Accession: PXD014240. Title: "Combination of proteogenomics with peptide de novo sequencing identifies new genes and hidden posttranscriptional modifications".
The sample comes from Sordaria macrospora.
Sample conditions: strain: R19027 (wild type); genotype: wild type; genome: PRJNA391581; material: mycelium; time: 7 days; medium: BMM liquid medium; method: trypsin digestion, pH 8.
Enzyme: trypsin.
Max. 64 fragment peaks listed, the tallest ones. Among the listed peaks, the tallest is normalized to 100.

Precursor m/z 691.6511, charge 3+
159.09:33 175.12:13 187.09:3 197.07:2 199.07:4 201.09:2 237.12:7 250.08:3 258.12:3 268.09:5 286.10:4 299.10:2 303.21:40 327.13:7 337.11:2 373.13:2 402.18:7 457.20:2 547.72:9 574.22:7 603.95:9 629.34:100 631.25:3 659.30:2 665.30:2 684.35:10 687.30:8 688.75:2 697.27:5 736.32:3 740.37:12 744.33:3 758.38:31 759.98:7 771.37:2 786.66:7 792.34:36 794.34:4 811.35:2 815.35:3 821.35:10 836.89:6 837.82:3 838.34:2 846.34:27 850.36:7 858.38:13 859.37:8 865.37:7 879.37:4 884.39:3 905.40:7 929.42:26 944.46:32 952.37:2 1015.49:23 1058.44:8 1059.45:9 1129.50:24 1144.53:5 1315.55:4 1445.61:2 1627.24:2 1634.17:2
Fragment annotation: 175.12 (y1), 303.21 (y2), 629.34 (y5), 758.38 (y6), 944.46 (y7), 1015.49 (y8), 1144.53 (y9), 665.30 (y11^2+), 402.18 (b3), 574.22 (b5), 687.30 (b6), 744.33 (b7), 858.38 (b8), 929.42 (b9), 1058.44 (b10), 1129.50 (b11), 1315.55 (b12), 740.37 (y6-H2O), 237.12 (a2), 201.09 (internal-AE), 258.12 (internal-AW), 327.13 (internal-PND), 159.09 (imm(W)), 1059.45 (b10 isotope)
Suggested sequence: TYHGDIGNAEAWEPNDKR (99%)
Modified residues: none
Chemical formula: C89H129N27O31
Matched intensity: 65%
Bonds covered: 12 of 17
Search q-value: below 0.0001